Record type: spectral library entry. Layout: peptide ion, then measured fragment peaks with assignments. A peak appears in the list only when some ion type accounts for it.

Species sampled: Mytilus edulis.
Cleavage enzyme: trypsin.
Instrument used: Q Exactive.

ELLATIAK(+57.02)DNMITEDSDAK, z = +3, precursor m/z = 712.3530
147.112 32 y1
199.180 72 LL-CO internal
201.123 30 y2-NH3
215.138 100 a2
218.149 33 y2
227.174 35 LL internal
230.077 16 DN internal
243.133 59 b2
338.205 26 b3-H2O
420.207 28 y4
535.232 24 y5
664.277 28 y6
747.839 16 y13 2+
765.323 86 y7
804.380 17 y14 2+
878.406 38 y8
890.420 22 y16 2+
1123.491 26 y10
1238.519 49 y11
1423.622 16 y12
1494.661 17 y13
P(correct): 0.90